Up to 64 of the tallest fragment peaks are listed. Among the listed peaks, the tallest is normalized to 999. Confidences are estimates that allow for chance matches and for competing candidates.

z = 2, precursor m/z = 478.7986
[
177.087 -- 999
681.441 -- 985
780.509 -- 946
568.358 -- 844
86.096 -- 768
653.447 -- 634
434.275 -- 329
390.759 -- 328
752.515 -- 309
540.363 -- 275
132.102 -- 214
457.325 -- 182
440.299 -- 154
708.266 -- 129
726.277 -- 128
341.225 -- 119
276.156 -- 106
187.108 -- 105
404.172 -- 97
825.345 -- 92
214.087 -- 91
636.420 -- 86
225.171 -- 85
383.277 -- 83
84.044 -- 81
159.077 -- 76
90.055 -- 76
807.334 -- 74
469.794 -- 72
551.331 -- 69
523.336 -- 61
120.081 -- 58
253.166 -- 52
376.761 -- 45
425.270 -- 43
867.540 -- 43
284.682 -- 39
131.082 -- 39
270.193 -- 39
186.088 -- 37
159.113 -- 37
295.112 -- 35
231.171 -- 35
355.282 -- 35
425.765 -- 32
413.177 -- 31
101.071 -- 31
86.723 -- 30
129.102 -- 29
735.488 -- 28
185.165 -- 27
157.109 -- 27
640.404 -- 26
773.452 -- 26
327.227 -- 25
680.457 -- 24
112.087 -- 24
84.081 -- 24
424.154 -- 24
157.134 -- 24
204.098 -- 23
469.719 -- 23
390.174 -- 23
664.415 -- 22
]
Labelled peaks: 86.10 imm. L/I, 90.06 y1, 112.09 imm. R-NH3, 159.08 y2-H2O, 159.11 VS-CO internal, 177.09 y2, 187.11 VS internal, 270.19 IR internal, 276.16 y3, 284.68 b5++, 383.28 LIR internal, 390.76 b7++, 425.27 b8-H2O++, 425.77 b8-NH3++, 434.28 b8++, 440.30 RAIV internal, 469.79 prec-H2O++, 540.36 a5, 551.33 b5-NH3, 568.36 b5, 653.45 a6, 664.42 b6-NH3, 681.44 b6, 752.52 a7, 780.51 b7, 867.54 b8
Candidate sequences:
1. NLIRAIVSA, 90%
2. NLRIAIVSA, 10%
The peaks leave doubt about the order of one residue pair.
Mods: none
Formula: C42H77N13O12
Calculated monoisotopic mass: 955.5815 Da
Bonds covered: 4 of 8
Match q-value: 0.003
Protein match: Maestro heat-like repeat-containing protein family member 2A (MROH2A, A6NES4)
Precursor neutral mass: 955.583 Da

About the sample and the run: Derived from Homo sapiens. Conditions of this sample: run type: fraction series; strain: SK-N-MC expressing HLA-A*02:01; material: cells; health: Ewing sarcoma; treatment: interferon gamma; dose: 100 IU/mL; time: 24 h; extract: HLA class I peptides (bb7.2 immunoprecipitation); fraction: 9. Digestion protocol: none (no protease). Recorded with HCD fragmentation (instrument: Orbitrap Fusion).